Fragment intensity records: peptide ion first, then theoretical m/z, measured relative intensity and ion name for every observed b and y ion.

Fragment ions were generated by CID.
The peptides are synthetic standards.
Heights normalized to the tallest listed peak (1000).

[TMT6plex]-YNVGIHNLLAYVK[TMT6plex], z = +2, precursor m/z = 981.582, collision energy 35
1586.889 Th, 180 <b12>
1569.931 Th, 110 <y12>
1487.821 Th, 200 <b11>
1455.889 Th, 90 <y11>
1356.820 Th, 380 <y10>
1324.757 Th, 300 <b10>
1299.799 Th, 80 <y9>
1253.720 Th, 320 <b9>
1186.715 Th, 760 <y8>
1140.636 Th, 300 <b8>
1049.656 Th, 440 <y7>
1027.552 Th, 290 <b7>
935.613 Th, 260 <y6>
913.509 Th, 360 <b6>
822.529 Th, 450 <y5>
793.948 Th, 20 <b12²⁺>
785.469 Th, 100 <y12²⁺>
776.450 Th, 710 <b5>
744.414 Th, 80 <b11²⁺>
728.448 Th, 20 <y11²⁺>
709.445 Th, 600 <y4>
663.366 Th, 1000 <b4>
662.882 Th, 20 <b10²⁺>
638.407 Th, 530 <y3>
627.364 Th, 160 <b9²⁺>
606.345 Th, 360 <b3>
593.861 Th, 30 <y8²⁺>
570.822 Th, 120 <b8²⁺>
514.280 Th, 170 <b7²⁺>
507.276 Th, 440 <b2>
475.344 Th, 300 <y2>
457.258 Th, 60 <b6²⁺>
393.234 Th, 150 <b1>
376.276 Th, 480 <y1>

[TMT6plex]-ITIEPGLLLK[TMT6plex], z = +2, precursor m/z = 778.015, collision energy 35
1212.776 Th, 300 <y9>
1179.755 Th, 90 <b9>
1111.729 Th, 120 <y8>
1066.671 Th, 90 <b8>
998.645 Th, 220 <y7>
953.587 Th, 80 <b7>
869.602 Th, 1000 <y6>
840.503 Th, 40 <b6>
772.549 Th, 20 <y5>
715.528 Th, 30 <y4>
686.429 Th, 800 <b4>
602.444 Th, 100 <y3>
557.386 Th, 160 <b3>
489.360 Th, 130 <y2>
444.302 Th, 160 <b2>
376.276 Th, 140 <y1>
343.254 Th, 140 <b1>

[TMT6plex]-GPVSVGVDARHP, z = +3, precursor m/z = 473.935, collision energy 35
940.530 Th, 70 <b8>
850.453 Th, 10 <y8>
825.503 Th, 10 <b7>
751.385 Th, 220 <y7>
726.435 Th, 200 <b6>
694.363 Th, 60 <y6>
669.413 Th, 130 <b5>
652.867 Th, 1000 <b11²⁺>
595.295 Th, 310 <y5>
584.338 Th, 220 <b10²⁺>
570.345 Th, 250 <b4>
483.313 Th, 70 <b3>
480.268 Th, 80 <y4>
469.246 Th, 10 <y9²⁺>
425.730 Th, 70 <y8²⁺>
409.231 Th, 30 <y3>
384.244 Th, 10 <b2>
376.196 Th, 160 <y7²⁺>
347.685 Th, 60 <y6²⁺>
298.151 Th, 50 <y5²⁺>
287.192 Th, 10 <b1>
240.638 Th, 100 <y4²⁺>

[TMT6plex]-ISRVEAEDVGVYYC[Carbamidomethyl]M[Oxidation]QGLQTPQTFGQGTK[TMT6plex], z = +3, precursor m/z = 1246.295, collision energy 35
1719.923 Th, 20 <y14>
1710.890 Th, 50 <b13>
1697.816 Th, 30 <y28²⁺>
1681.305 Th, 30 <b28²⁺>
1654.300 Th, 120 <y27²⁺>
1602.271 Th, 50 <b26²⁺>
1591.864 Th, 50 <y13>
1576.249 Th, 10 <y26²⁺>
1547.827 Th, 40 <b12>
1538.241 Th, 30 <b25²⁺>
1534.843 Th, 20 <y12>
1509.731 Th, 40 <b24²⁺>
1462.194 Th, 20 <y24²⁺>
1436.196 Th, 20 <b23²⁺>
1421.759 Th, 60 <y11>
1385.672 Th, 90 <b22²⁺>
1384.763 Th, 90 <b11>
1304.641 Th, 30 <y21²⁺>
1293.700 Th, 100 <y10>
1285.695 Th, 20 <b10>
1273.117 Th, 80 <b20²⁺>
1228.673 Th, 210 <b9>
1226.596 Th, 80 <y19²⁺>
1222.593 Th, 210 <b19²⁺>
1192.652 Th, 1000 <y9>
1177.061 Th, 60 <y18²⁺>
1158.564 Th, 90 <b18²⁺>
1129.605 Th, 130 <b8>
1102.022 Th, 110 <b17²⁺>
1095.600 Th, 60 <y8>
1073.511 Th, 30 <b16²⁺>
1014.578 Th, 30 <b7>
1009.482 Th, 20 <b15²⁺>
967.541 Th, 60 <y7>
933.983 Th, 20 <y15²⁺>
885.536 Th, 20 <b6>
866.493 Th, 40 <y6>
860.465 Th, 10 <y14²⁺>
855.949 Th, 30 <b13²⁺>
814.498 Th, 30 <b5>
796.436 Th, 20 <y13²⁺>
774.417 Th, 30 <b12²⁺>
719.425 Th, 90 <y5>
692.885 Th, 20 <b11²⁺>
685.456 Th, 20 <b4>
662.403 Th, 20 <y4>
647.354 Th, 10 <y10²⁺>
643.351 Th, 20 <b10²⁺>
596.830 Th, 30 <y9²⁺>
586.387 Th, 20 <b3>
565.306 Th, 80 <b8²⁺>
534.345 Th, 40 <y3>
376.276 Th, 30 <y1>

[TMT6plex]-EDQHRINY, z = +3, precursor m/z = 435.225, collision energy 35
702.368 Th, 41 <y5>
602.298 Th, 82 <b3>
565.309 Th, 122 <y4>
561.796 Th, 439 <b7²⁺>
504.775 Th, 92 <b6²⁺>
474.240 Th, 1000 <b2>
473.230 Th, 51 <y7²⁺>
448.233 Th, 173 <b5²⁺>
415.717 Th, 265 <y6²⁺>
409.208 Th, 31 <y3>
370.182 Th, 61 <b4²⁺>
359.213 Th, 41 <b1>
351.688 Th, 102 <y5²⁺>
296.124 Th, 41 <y2>
182.081 Th, 82 <y1>

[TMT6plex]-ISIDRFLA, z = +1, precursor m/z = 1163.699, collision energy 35
1074.651 Th, 400 <b7>
961.567 Th, 150 <b6>
821.452 Th, 80 <y7>
814.498 Th, 320 <b5>
734.420 Th, 40 <y6>
658.397 Th, 630 <b4>
621.336 Th, 40 <y5>
543.370 Th, 90 <b3>
506.309 Th, 1000 <y4>
430.286 Th, 120 <b2>
343.254 Th, 40 <b1>

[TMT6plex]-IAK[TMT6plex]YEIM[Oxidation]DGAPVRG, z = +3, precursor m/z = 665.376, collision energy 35
826.437 Th, 100 <y13²⁺>
783.934 Th, 200 <b10²⁺>
719.904 Th, 900 <b8²⁺>
588.873 Th, 300 <b6²⁺>
556.320 Th, 1000 <y6>
532.331 Th, 300 <b5²⁺>

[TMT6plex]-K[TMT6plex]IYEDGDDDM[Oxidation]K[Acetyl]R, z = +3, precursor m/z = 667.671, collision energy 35
1301.495 Th, 10 <y10>
1138.432 Th, 10 <y9>
1009.389 Th, 50 <y8>
992.618 Th, 10 <b4>
913.948 Th, 80 <b11²⁺>
894.362 Th, 240 <y7>
863.576 Th, 10 <b3>
837.341 Th, 90 <y6>
828.895 Th, 60 <b10²⁺>
755.377 Th, 1000 <b9²⁺>
722.314 Th, 120 <y5>
707.793 Th, 10 <y11²⁺>
700.512 Th, 20 <b2>
697.864 Th, 590 <b8²⁺>
651.251 Th, 10 <y10²⁺>
640.350 Th, 470 <b7²⁺>
607.287 Th, 160 <y4>
587.428 Th, 20 <b1>
582.837 Th, 40 <b6²⁺>
554.326 Th, 1000 <b5²⁺>
496.813 Th, 250 <b4²⁺>
492.260 Th, 170 <y3>
432.291 Th, 90 <b3²⁺>
350.760 Th, 60 <b2²⁺>
345.224 Th, 20 <y2>
294.218 Th, 40 <b1²⁺>

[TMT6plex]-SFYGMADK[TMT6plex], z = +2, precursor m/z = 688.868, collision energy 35
1060.533 Th, 180 <y7>
1001.460 Th, 1000 <b7>
913.465 Th, 250 <y6>
886.433 Th, 110 <b6>
815.396 Th, 150 <b5>
750.402 Th, 330 <y5>
693.380 Th, 20 <y4>
684.355 Th, 10 <b4>
627.334 Th, 250 <b3>
562.340 Th, 130 <y3>
491.303 Th, 100 <y2>
464.271 Th, 180 <b2>
376.276 Th, 800 <y1>
375.704 Th, 40 <y5²⁺>
317.202 Th, 120 <b1>

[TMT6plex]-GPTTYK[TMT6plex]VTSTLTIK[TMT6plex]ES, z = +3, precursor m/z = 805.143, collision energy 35
1822.073 Th, 62 <b13>
1665.020 Th, 62 <y11>
1307.762 Th, 250 <y10>
1306.777 Th, 62 <b8>
1208.694 Th, 656 <y9>
1205.729 Th, 94 <b7>
1107.646 Th, 687 <y8>
1106.661 Th, 250 <b6>
1064.119 Th, 1000 <y15²⁺>
1020.614 Th, 406 <y7>
1015.593 Th, 62 <y14²⁺>
965.069 Th, 187 <y13²⁺>
919.566 Th, 531 <y6>
914.545 Th, 344 <y12²⁺>
911.540 Th, 344 <b13²⁺>
854.998 Th, 875 <b12²⁺>
833.014 Th, 406 <y11²⁺>
749.403 Th, 281 <b5>
747.932 Th, 875 <b10²⁺>
705.434 Th, 437 <y4>
697.408 Th, 687 <b9²⁺>
654.385 Th, 250 <y10²⁺>
653.892 Th, 563 <b8²⁺>
604.850 Th, 94 <y9²⁺>
603.368 Th, 969 <b7²⁺>
592.350 Th, 656 <y3>
586.340 Th, 156 <b4>
553.834 Th, 906 <b6²⁺>
485.292 Th, 62 <b3>
460.287 Th, 31 <y6²⁺>
287.192 Th, 94 <b1>

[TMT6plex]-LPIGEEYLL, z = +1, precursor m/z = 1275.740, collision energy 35
1144.645 Th, 1000 <b8>
1031.561 Th, 740 <b7>
933.493 Th, 530 <y8>
868.498 Th, 430 <b6>
739.455 Th, 200 <b5>
610.413 Th, 50 <b4>
553.391 Th, 90 <b3>
440.307 Th, 20 <b2>

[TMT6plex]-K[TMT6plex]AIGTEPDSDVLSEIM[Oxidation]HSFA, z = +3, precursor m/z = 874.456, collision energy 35
1563.700 Th, 100 <y14>
1351.620 Th, 100 <y12>
1270.741 Th, 40 <b8>
1264.588 Th, 40 <y11>
1149.561 Th, 140 <y10>
1081.077 Th, 700 <b16²⁺>
1058.661 Th, 300 <b6>
1050.492 Th, 200 <y9>
1007.559 Th, 600 <b15²⁺>
951.017 Th, 820 <b14²⁺>
937.408 Th, 240 <y8>
929.618 Th, 60 <b5>
886.496 Th, 140 <b13²⁺>
850.376 Th, 80 <y7>
846.875 Th, 240 <y15²⁺>
842.980 Th, 560 <b12²⁺>
828.571 Th, 20 <b4>
786.438 Th, 860 <b11²⁺>
782.353 Th, 80 <y14²⁺>
771.549 Th, 80 <b3>
736.904 Th, 1000 <b10²⁺>
721.334 Th, 100 <y6>
679.390 Th, 80 <b9²⁺>
658.465 Th, 40 <b2>
635.874 Th, 540 <b8²⁺>
632.798 Th, 20 <y11²⁺>
608.250 Th, 100 <y5>
587.428 Th, 80 <b1>
578.361 Th, 60 <b7²⁺>
529.834 Th, 800 <b6²⁺>
465.313 Th, 80 <b5²⁺>
461.214 Th, 120 <y4>
414.789 Th, 80 <b4²⁺>
386.278 Th, 80 <b3²⁺>
329.736 Th, 40 <b2²⁺>
324.155 Th, 20 <y3>

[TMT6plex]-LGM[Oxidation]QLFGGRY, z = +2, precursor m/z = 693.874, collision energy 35
1049.565 Th, 154 <b8>
1044.493 Th, 615 <y9>
992.544 Th, 154 <b7>
935.522 Th, 615 <b6>
840.436 Th, 231 <y7>
788.454 Th, 539 <b5>
712.378 Th, 231 <y6>
675.370 Th, 231 <b4>
603.337 Th, 1000 <b9²⁺>
599.294 Th, 308 <y5>
547.311 Th, 154 <b3>
452.225 Th, 231 <y4>
400.276 Th, 154 <b2>
343.254 Th, 385 <b1>